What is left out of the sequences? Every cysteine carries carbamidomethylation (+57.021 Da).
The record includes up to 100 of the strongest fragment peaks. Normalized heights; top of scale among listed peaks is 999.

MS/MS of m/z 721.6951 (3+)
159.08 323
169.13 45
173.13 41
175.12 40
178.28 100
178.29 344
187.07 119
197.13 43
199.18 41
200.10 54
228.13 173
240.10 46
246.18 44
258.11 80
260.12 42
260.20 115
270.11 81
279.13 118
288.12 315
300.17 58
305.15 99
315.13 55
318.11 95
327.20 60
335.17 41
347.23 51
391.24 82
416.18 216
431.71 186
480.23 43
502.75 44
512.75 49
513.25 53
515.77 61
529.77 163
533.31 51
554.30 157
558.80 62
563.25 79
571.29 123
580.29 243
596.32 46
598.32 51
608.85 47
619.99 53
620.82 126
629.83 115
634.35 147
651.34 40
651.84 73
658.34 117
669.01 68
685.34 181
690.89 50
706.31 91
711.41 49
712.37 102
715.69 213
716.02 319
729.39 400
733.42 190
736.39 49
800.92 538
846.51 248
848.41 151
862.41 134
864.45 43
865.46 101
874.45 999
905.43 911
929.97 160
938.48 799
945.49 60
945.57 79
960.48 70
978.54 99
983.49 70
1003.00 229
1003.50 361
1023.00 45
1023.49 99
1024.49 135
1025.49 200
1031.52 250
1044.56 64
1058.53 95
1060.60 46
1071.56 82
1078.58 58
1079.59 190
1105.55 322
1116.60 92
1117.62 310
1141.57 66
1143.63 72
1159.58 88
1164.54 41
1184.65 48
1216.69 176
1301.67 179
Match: TGEQFE[Methyl]RPVTVGYMYMLK 75%; or TGEQFER[Methyl]PVTVGYMYMLK 15%
The doubt is over which residue is modified.
Protein match: DNA-directed RNA polymerase subunit beta (rpoB, P0A8V4); Protein positions: 1217-1234; Observed mass: 2162.063 Da
What each peak is, assuming the first:
260.20: y2
391.24: y3
554.30: y4
685.34: y5
848.41: y6
905.43: y7
502.75: y8(2+)
1105.55: y9
1301.67: y11
651.34: y11(2+)
729.39: y12(2+)
800.92: y13(2+)
874.45: y14(2+)
938.48: y15(2+)
1003.00: y16(2+)
669.01: y16(3+)
1031.52: y17(2+)
159.08: b2
288.12: b3
416.18: b4
563.25: b5
706.31: b6
862.41: b7
431.71: b7(2+)
480.23: b8(2+)
1058.53: b9
529.77: b9(2+)
1159.58: b10
580.29: b10(2+)
629.83: b11(2+)
658.34: b12(2+)
865.46: y14-H2O(2+)
929.97: y15-NH3(2+)
1023.00: y17-NH3(2+)
270.11: b3-H2O
1141.57: b10-H2O
571.29: b10-H2O(2+)
620.82: b11-H2O(2+)
260.12: a3
715.69: prec-H2O(3+)
716.02: prec-NH3(3+)
169.13: int(PV-CO)
187.07: int(GE)
197.13: int(PV)
240.10: int(EQ-H2O)
258.11: int(EQ)
315.13: int(GEQ)
1003.50: y16(2+) iso1
1023.49: y17-NH3(2+) iso1

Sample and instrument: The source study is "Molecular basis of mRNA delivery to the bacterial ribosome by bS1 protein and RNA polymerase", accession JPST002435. Origin (species): Escherichia coli. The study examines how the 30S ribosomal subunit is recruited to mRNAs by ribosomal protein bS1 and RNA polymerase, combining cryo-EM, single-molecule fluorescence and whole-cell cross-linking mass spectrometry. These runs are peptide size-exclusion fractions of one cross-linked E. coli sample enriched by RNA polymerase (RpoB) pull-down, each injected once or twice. Sample conditions: fraction: peptide SEC fraction 10. Digestion protease: trypsin. Instrument: Orbitrap Fusion Lumos, HCD.